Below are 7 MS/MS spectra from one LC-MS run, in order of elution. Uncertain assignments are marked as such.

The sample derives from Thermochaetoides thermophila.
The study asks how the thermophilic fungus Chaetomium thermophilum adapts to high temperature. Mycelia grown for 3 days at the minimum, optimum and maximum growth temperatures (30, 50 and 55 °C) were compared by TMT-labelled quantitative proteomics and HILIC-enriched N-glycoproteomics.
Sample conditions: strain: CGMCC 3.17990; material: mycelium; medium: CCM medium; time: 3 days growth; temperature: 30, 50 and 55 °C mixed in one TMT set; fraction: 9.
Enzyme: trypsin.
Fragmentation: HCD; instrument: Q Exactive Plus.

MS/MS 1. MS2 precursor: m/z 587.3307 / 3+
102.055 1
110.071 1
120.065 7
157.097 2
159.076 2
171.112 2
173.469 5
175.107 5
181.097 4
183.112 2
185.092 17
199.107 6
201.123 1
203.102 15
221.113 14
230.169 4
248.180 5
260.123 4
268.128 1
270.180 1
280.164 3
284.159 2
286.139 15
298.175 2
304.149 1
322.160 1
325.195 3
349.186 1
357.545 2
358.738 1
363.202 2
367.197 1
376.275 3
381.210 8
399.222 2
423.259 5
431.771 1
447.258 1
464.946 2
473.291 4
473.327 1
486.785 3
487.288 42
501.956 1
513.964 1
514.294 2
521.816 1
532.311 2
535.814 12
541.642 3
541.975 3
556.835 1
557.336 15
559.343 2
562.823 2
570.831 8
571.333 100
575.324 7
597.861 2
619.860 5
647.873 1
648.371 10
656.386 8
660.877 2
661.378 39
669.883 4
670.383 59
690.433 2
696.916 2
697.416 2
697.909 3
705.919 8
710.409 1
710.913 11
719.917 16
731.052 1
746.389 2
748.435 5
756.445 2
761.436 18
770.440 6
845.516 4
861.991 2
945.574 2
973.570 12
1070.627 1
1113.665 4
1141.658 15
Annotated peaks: y1+ +T at 120.065 | y2+ +T at 221.113 | y3+ +T at 322.160 | b2++ +[+229.1629]-K[+229.1629]E at 358.738 | b3+ +E at 845.516 | b3++ at 423.259 | b4+ +Q at 973.570 | b4++ at 487.288 | b5+ +P at 1070.627 | b5++ at 535.814 | b6+ +A at 1141.658 | b6++ at 571.333 | b7++ +P at 619.860 | b8++ +T at 670.383 | b9++ +V at 719.917 | b10++ +T at 770.440 | y1-H2O+ at 102.055 | y2-H2O+ at 203.102 | y3-H2O+ at 304.149 | b6-NH3++ at 562.823 | b8-H2O++ at 661.378 | b9-H2O++ at 710.913 | b10-H2O++ at 761.436 | a4+ at 945.574 | a6+ at 1113.665 | int PT-CO at 171.112 | int PT-H2O at 181.097 | int TV-H2O at 183.112 | int PT at 199.107 | int TV at 201.123 | int PTV-H2O at 280.164 | int PTV at 298.175 | int PAPT at 367.197 | int PTVT at 399.222 | tag ion at 230.169
First choice: [+229.1629]-K[+229.1629]EEQPAPTVTTT, probability 99%
PTMs: a TMT 6/10/11-plex tag on the N-terminus and a TMT 6/10/11-plex tag on K1
Bond coverage: 10 of 11
Protein's organism: Chaetomium thermophilum
Order taken from the database: K1-E2

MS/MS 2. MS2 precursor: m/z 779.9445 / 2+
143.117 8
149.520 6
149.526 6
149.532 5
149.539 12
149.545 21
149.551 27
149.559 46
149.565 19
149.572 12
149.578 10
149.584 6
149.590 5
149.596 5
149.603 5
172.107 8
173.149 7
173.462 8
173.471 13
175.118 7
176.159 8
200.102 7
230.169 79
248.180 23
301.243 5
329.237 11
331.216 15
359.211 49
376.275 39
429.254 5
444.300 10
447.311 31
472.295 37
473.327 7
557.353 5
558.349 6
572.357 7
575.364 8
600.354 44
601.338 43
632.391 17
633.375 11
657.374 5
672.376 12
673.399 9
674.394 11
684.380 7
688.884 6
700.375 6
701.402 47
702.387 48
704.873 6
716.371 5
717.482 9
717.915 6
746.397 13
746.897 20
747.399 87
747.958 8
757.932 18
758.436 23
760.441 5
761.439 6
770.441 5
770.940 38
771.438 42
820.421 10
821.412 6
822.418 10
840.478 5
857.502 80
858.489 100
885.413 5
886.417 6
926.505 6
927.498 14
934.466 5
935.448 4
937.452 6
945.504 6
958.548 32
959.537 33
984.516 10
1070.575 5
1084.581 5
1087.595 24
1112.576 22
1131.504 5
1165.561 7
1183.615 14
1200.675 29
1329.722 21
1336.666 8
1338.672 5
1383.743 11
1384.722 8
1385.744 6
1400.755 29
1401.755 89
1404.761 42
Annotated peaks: y1+ +K[+229.1629] at 376.275 | y2+ +A at 447.311 | y3+ +Q at 575.364 | y4+ +G at 632.391 | y6+ +PQ at 857.502 | y6++ at 429.254 | y7+ +T at 958.548 | y8+ +Q[+0.9840] at 1087.595 | y9+ +L at 1200.675 | b1+ +[+229.1629]-E at 359.211 | b2+ +L at 472.295 | b3+ +Q[+0.9840] at 601.338 | b4+ +T at 702.387 | b6+ +PQ at 927.498 | b7+ +G at 984.516 | b8+ +Q at 1112.576 | b9+ +A at 1183.615 | y3-NH3+ at 558.349 | y6-NH3+ at 840.478 | y8-NH3+ at 1070.575 | b4-H2O+ at 684.380 | a1+ at 331.216 | a2+ at 444.300 | a4+ at 674.394 | a8+ at 1084.581 | prec-H2O++ at 770.940 | prec-NH3++ at 771.438 | tag ion at 230.169
First choice: [+229.1629]-ELQ[+0.9840]TPQGQAK[+229.1629], probability 90%
PTMs: a TMT 6/10/11-plex tag on the N-terminus, deamidation on Q3 and a TMT 6/10/11-plex tag on K10
Bond coverage: 8 of 9
Protein's organism: Chaetomium thermophilum
Order taken from the database: P5-Q6

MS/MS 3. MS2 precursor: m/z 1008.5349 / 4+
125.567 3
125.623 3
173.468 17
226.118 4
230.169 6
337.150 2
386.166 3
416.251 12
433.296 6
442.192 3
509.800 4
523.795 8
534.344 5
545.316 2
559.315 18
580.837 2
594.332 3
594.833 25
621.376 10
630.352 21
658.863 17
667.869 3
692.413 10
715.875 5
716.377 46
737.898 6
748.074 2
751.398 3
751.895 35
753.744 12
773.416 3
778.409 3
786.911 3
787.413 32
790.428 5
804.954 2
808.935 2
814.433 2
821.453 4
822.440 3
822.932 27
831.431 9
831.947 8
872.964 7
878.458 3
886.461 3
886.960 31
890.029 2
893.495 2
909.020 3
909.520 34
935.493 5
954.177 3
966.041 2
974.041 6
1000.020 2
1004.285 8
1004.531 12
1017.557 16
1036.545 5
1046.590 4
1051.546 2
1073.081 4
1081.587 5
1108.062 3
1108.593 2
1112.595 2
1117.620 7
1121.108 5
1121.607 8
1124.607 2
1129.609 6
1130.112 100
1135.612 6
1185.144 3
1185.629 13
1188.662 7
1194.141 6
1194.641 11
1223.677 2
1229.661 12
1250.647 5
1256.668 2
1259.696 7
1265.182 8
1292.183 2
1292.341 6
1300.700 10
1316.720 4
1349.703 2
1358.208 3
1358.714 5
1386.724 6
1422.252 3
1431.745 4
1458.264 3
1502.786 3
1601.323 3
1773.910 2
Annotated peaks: y2+ +GK[+229.1629] at 433.296 | y3+ +T at 534.344 | y4+ +S at 621.376 | y5+ +A at 692.413 | y6+ +E at 821.453 | y7+ +N at 935.493 | y8+ +T at 1036.545 | y9+ +V at 1135.612 | y10+ +D at 1250.647 | y13++ +PLK[+229.1629] at 909.520 | y14++ +E at 974.041 | y15++ +S at 1017.557 | y16++ +Q at 1081.587 | y17++ +P at 1130.112 | y17+++ at 753.744 | y18++ +Q at 1194.141 | y19++ +A at 1229.661 | y20++ +A at 1265.182 | y21++ +A at 1300.700 | y22++ +N[+0.9840] at 1358.208 | y23++ +G at 1386.724 | y24++ +A at 1422.252 | b3++ +[+229.1629]-K[+229.1629]ED at 416.251 | b6+ +SGA at 1046.590 | b6++ at 523.795 | b7+ +A at 1117.620 | b7++ at 559.315 | b8+ +A at 1188.662 | b8++ at 594.833 | b9+ +A at 1259.696 | b9++ at 630.352 | b10+ +G at 1316.720 | b10++ at 658.863 | b11+ +N[+0.9840] at 1431.745 | b11++ at 716.377 | b12+ +A at 1502.786 | b12++ at 751.895 | b13++ +A at 787.413 | b14++ +A at 822.932 | b15++ +Q at 886.960 | y16-NH3++ at 1073.081 | y17-H2O++ at 1121.108 | y17-NH3++ at 1121.607 | y18-H2O++ at 1185.144 | y18-NH3++ at 1185.629 | y20-NH3++ at 1256.668 | y21-NH3++ at 1292.183 | y22-NH3++ at 1349.703 | b13-H2O++ at 778.409 | prec-NH3++++ at 1004.285 | int QP at 226.118 | int PQSE at 442.192 | tag ion at 230.169 | prec-NH3++++ 13C at 1004.531 | y18++ 13C at 1194.641 | y22++ 13C at 1358.714
First choice: [+229.1629]-K[+229.1629]EDSGAAAAGN[+0.9840]AAAQPQSEPLK[+229.1629]DVTNEASTGK[+229.1629], probability 99%
PTMs: a TMT 6/10/11-plex tag on the N-terminus, a TMT 6/10/11-plex tag on K1, deamidation on N11, a TMT 6/10/11-plex tag on K22 and a TMT 6/10/11-plex tag on K32
Bond coverage: 24 of 31
Protein's organism: Chaetomium thermophilum
Order taken from the database: K1-D3, S4-A6, P20-K22, G31-K32

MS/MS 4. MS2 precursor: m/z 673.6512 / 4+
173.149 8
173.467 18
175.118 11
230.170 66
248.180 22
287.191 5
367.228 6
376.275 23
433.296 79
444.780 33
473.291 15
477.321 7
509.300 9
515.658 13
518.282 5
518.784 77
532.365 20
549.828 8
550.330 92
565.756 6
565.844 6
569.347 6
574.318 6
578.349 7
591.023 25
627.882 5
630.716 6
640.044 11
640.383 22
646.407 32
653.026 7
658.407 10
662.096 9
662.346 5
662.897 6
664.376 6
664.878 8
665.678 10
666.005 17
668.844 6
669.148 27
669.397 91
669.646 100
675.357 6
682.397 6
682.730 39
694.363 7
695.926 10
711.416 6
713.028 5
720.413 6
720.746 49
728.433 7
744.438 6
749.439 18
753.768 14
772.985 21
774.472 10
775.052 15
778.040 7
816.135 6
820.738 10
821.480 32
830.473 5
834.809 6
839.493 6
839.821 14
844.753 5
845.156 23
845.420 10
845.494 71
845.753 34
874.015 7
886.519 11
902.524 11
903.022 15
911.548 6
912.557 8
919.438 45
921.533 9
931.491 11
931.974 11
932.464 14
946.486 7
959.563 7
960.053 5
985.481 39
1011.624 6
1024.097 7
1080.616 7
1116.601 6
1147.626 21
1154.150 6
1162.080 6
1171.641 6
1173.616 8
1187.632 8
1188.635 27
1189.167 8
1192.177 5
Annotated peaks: y1+ +K[+229.1629] at 376.275 | y2+ +G at 433.296 | y3+ +V at 532.365 | y4+ +N at 646.407 | y5+ +Q at 774.472 | y6+ +F at 921.533 | y8+ +PE at 1147.626 | y8++ at 574.318 | y11++ +E[+57.0215]LK[+229.1629] at 902.524 | b4++ at 444.780 | b7++ +E[+57.0215]LK[+229.1629] at 772.985 | b7+++ at 515.658 | b9+++ +PE at 591.023 | b10++ +F at 959.563 | b10+++ at 640.044 | b11+++ +Q at 682.730 | b12++ +N at 1080.616 | b12+++ at 720.746 | b13+++ +V at 753.768 | y9-NH3++ at 744.438 | prec-H2O++++ at 669.148 | prec-NH3++++ at 669.397 | tag ion at 230.170 | b10+++ 13C at 640.383 | prec-NH3++++ 13C at 669.646 | y11++ 13C at 903.022
First choice: [+229.1629]-SK[+229.1629]VDE[+57.0215]LK[+229.1629]PEFQNVGK[+229.1629], probability 35%; else [+229.1629]-SK[+229.1629]VD[+57.0215]ELK[+229.1629]PEFQNVGK[+229.1629], probability 35%
The peaks do not settle the modification site.

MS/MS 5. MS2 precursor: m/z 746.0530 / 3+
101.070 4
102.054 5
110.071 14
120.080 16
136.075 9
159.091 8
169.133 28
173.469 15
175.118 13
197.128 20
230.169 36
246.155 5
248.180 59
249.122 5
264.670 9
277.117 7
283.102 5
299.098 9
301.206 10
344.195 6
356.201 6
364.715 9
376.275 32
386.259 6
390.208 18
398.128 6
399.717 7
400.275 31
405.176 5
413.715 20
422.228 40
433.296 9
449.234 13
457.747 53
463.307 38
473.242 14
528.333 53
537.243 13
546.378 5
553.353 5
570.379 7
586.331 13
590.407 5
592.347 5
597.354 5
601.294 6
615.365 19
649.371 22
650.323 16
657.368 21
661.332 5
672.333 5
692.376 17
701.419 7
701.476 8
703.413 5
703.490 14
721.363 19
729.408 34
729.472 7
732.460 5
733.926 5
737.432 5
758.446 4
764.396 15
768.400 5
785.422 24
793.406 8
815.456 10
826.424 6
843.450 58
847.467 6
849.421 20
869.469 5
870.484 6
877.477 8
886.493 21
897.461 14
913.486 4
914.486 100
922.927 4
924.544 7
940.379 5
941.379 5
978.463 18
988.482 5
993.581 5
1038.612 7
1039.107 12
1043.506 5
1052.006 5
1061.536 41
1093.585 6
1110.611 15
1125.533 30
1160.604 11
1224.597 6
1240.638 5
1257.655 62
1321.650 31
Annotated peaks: y1+ +R at 175.118 | y2+ +A at 246.155 | y4+ +GS at 390.208 | y5+ +M[+15.9949] at 537.243 | y6+ +L at 650.323 | y7+ +A at 721.363 | y8+ +Q at 849.421 | y9+ +E at 978.463 | y10+ +F at 1125.533 | y11+ +V at 1224.597 | y12+ +P at 1321.650 | y12++ at 661.332 | b1+ +[+229.1629]-A at 301.206 | b2+ +V at 400.275 | b3+ +Q at 528.333 | b4+ +S at 615.365 | b5+ +N at 729.408 | b6+ +N at 843.450 | b7+ +A at 914.486 | b9+ +PV at 1110.611 | y5-CH4SO+ at 473.242 | y6-CH4SO+ at 586.331 | y7-CH4SO+ at 657.368 | y8-CH4SO+ at 785.422 | y10-CH4SO+ at 1061.536 | y11-CH4SO+ at 1160.604 | y12-CH4SO+ at 1257.655 | b4-H2O+ at 597.354 | b6-NH3+ at 826.424 | b7-NH3+ at 897.461 | b9-NH3+ at 1093.585 | b10-NH3+ at 1240.638 | a6+ at 815.456 | a7+ at 886.493 | int PV-CO at 169.133 | int PV at 197.128 | int FE-CO at 249.122 | int FE at 277.117 | int PVF at 344.195 | int FEQ at 405.176 | int PVFEQ at 601.294 | int PVFEQA at 672.333 | imm. Q at 101.070 | imm. E at 102.054 | imm. F at 120.080 | tag ion at 230.169
First choice: [+229.1629]-AVQSNNAPVFEQALM[+15.9949]GSAR at M+1, probability 99%
PTMs: a TMT 6/10/11-plex tag on the N-terminus and oxidation on M15
Bond coverage: 17 of 18
Protein's organism: Chaetomium thermophilum
Order taken from the database: G16-S17

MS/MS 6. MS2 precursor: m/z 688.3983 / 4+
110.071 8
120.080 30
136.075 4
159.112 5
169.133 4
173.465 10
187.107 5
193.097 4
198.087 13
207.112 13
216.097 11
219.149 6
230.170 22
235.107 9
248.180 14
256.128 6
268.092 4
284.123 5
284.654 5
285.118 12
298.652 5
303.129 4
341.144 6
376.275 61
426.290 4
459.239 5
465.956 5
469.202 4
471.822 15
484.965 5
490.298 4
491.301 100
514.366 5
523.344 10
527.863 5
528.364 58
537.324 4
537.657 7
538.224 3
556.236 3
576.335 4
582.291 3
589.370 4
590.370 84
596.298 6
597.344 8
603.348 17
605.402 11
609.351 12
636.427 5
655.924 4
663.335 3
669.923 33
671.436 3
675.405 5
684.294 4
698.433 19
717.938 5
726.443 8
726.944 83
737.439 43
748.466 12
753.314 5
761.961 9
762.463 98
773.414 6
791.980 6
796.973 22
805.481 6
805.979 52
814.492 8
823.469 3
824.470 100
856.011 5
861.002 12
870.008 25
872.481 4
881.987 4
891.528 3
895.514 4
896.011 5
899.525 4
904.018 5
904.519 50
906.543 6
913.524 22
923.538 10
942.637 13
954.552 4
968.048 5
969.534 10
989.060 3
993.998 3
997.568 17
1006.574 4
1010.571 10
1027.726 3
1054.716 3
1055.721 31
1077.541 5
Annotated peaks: y1+ +K[+229.1629] at 376.275 | y2+ +D at 491.301 | y3+ +V at 590.370 | y4+ +F at 737.439 | y5+ +S at 824.470 | y6+ +V at 923.538 | y7+ +S at 1010.571 | b4+ at 942.637 | b4++ at 471.822 | b5+ +I at 1055.721 | b5++ at 528.364 | b7++ +PG at 605.402 | b8++ +E at 669.923 | b9++ +G at 698.433 | b10++ +G at 726.944 | b11++ +A at 762.463 | b12++ +S at 805.979 | b13++ +Q at 870.008 | b14++ +S at 913.524 | b16++ +VS at 1006.574 | b10-H2O++ at 717.938 | b12-H2O++ at 796.973 | b13-H2O++ at 861.002 | b14-H2O++ at 904.519 | b15-NH3++ at 954.552 | b16-H2O++ at 997.568 | a5+ at 1027.726 | int SV-CO at 159.112 | int SV at 187.107 | int SQ-H2O at 198.087 | int SF-CO at 207.112 | int SQ at 216.097 | int SF at 235.107 | int PGE at 284.123 | int SQS-H2O at 285.118 | int SQS at 303.129 | int PGEG at 341.144 | int PGEGGA at 469.202 | imm. F at 120.080 | tag ion at 230.170
First choice: [+229.1629]-LK[+229.1629]LEIPGEGGASQSVSFVDK[+229.1629] at M+2, probability 99%
PTMs: a TMT 6/10/11-plex tag on the N-terminus, a TMT 6/10/11-plex tag on K2 and a TMT 6/10/11-plex tag on K20
Bond coverage: 15 of 19
Protein's organism: Chaetomium thermophilum
Order taken from the database: L1-E4, P6-G7

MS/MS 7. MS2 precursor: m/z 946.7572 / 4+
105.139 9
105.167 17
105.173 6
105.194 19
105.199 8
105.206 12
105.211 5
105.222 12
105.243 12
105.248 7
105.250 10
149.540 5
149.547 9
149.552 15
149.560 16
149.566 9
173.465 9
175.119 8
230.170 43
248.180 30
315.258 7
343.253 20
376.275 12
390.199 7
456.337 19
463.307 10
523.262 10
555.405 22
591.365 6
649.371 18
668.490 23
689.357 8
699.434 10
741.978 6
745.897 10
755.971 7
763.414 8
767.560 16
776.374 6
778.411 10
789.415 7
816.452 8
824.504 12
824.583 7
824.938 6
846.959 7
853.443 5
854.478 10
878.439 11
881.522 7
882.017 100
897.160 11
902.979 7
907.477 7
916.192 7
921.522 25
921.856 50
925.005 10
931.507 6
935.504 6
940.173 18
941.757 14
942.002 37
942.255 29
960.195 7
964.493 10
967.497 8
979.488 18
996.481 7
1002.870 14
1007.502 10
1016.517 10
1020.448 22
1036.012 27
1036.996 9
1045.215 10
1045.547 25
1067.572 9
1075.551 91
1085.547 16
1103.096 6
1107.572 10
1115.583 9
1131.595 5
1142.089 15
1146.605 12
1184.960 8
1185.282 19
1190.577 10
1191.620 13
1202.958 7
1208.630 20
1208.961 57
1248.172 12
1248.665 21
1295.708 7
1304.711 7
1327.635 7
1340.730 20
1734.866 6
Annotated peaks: y1+ +K[+229.1629] at 376.275 | y2+ +S at 463.307 | y4+ +GE at 649.371 | y5+ +E at 778.411 | y6+ +W at 964.493 | y10++ at 846.959 | y12++ +GV at 925.005 | y15++ +GVE at 1067.572 | y16++ +A at 1103.096 | y17++ +S at 1146.605 | y19+++ +K[+229.1629]L at 921.522 | y21+++ +ED at 1002.870 | y25+++ at 1131.595 | b1+ +[+229.1629]-C[+57.0215] at 390.199 | b5+ at 776.374 | b7+ +ED at 1020.448 | b8++ +K[+229.1629] at 689.357 | b9++ +L at 745.897 | b10++ +S at 789.415 | b11++ +A at 824.938 | b12++ +G at 853.443 | b13++ +V at 902.979 | b14++ +E at 967.497 | b16++ +GV at 1045.547 | b17+++ +K[+229.1629] at 816.452 | b19+++ +LE at 897.160 | b20+++ +E at 940.173 | b22+++ +WE at 1045.215 | prec-H2O++++ at 941.757 | prec-NH3++++ at 942.002 | tag ion at 230.170 | y19+++ 13C at 921.856 | prec-NH3++++ 13C at 942.255
First choice: [+229.1629]-C[+57.0215]GSLEEDK[+229.1629]LSAGVEGVK[+229.1629]LEEWEGESK[+229.1629] at M+2, probability 99%
PTMs: a TMT 6/10/11-plex tag on the N-terminus, carbamidomethylation on C1, a TMT 6/10/11-plex tag on K8, a TMT 6/10/11-plex tag on K17 and a TMT 6/10/11-plex tag on K26
Bond coverage: 18 of 25
Protein's organism: Chaetomium thermophilum
Order taken from the database: G2-E5, E6-D7, G15-V16, L18-E19, G23-E24